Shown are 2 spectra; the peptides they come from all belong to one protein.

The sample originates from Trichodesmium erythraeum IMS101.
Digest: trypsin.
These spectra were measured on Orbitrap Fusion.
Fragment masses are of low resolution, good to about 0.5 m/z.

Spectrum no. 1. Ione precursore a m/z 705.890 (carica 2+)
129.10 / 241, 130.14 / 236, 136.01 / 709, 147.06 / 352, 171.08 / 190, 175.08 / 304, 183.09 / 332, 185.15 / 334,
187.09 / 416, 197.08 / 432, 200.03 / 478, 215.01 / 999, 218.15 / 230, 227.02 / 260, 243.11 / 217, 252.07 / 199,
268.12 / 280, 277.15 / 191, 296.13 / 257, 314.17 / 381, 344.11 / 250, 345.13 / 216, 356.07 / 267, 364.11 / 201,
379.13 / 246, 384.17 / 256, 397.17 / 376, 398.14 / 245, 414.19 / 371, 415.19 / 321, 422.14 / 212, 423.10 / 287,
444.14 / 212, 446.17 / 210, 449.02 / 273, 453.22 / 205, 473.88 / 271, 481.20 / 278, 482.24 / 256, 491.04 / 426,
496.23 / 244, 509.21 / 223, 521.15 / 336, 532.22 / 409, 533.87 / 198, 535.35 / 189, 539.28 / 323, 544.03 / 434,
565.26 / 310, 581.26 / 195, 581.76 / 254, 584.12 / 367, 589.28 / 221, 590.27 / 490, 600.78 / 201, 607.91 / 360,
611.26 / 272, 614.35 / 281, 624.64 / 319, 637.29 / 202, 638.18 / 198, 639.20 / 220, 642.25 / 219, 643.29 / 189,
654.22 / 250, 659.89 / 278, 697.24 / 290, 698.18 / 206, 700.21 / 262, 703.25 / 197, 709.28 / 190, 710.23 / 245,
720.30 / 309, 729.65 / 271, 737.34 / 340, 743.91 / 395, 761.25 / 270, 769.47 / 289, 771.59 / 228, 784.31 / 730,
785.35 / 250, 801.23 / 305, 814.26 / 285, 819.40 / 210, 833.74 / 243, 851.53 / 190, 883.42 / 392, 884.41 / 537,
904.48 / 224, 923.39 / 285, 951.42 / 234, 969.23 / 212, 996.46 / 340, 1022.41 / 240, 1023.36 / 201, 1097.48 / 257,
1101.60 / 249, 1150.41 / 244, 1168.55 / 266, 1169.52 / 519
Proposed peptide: EIATLVGHTGWVK
Reliability: secure
Runners-up: none
Fragment ions:
ion	m/z
y1	147.06
y5	590.27
y6^2+	364.11
y7	784.31
y8	883.42
y9	996.46
y10	1097.48
y11	1168.55
b2	243.11
b3	314.17
y3-H2O	414.19
y6-H2O	709.28
b3-H2O	296.13
b4-H2O	397.17
b9-H2O	904.48
a2	215.01
y7 M+1	785.35

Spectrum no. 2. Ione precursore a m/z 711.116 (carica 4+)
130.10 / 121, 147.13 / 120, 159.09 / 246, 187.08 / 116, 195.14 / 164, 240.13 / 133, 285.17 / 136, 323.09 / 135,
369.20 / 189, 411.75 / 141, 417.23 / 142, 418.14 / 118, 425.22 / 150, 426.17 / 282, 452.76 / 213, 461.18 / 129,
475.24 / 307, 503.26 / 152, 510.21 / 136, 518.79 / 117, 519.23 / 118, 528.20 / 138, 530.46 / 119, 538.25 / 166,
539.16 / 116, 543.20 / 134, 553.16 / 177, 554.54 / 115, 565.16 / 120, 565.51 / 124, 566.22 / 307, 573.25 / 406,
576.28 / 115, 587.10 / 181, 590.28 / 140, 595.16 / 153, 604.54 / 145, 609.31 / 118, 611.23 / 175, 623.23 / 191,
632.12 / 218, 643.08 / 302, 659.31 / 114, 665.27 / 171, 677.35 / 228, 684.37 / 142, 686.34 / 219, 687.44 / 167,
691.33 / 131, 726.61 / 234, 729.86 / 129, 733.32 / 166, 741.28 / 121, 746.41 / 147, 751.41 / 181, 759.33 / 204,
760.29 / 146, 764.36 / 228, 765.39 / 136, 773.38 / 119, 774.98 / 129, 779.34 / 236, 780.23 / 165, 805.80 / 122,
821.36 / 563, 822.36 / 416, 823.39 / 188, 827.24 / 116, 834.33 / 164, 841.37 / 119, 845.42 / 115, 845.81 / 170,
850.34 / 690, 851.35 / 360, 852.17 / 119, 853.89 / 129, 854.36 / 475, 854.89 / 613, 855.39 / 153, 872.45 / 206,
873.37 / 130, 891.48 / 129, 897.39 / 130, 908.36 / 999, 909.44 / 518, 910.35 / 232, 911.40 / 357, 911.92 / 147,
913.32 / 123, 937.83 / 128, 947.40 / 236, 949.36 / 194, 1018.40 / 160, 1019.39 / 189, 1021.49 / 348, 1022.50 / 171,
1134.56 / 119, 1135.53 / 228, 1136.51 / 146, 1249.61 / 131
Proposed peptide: GHQGWVNAVSVLSDKEIISGSSDNTIK
Reliability: secure
Runners-up: none
Fragment ions:
ion	m/z
y1	147.13
y4	475.24
y5	590.28
y6	677.35
y7	764.36
y8	821.36
y9	908.36
y10	1021.49
y11	1134.56
y16^2+	853.89
b2	195.14
b3	323.09
b5	566.22
b6	665.27
b7	779.34
b8	850.34
b9	949.36
b10^2+	518.79
b11	1135.53
b16^2+	854.89
b17^2+	911.40
y1-NH3	130.10
y5-NH3	573.25
b10-NH3	1019.39
a5	538.25
y6-H2O or b13-H2O^2+	659.31
Imm-W	159.09
y7 M+1	765.39
b8 M+1	851.35
y9 M+1	909.44
y10 M+1	1022.50
b11 M+1	1136.51

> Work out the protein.
WD-40 repeat (Tery_3206, Q10ZJ8).

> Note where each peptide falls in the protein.
GHQGWVNAVSVLSDKEIISGSSDNTIK (276-302), EIATLVGHTGWVK (601-613).

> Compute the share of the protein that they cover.
Coverage by residue: 40 of 728 (5%).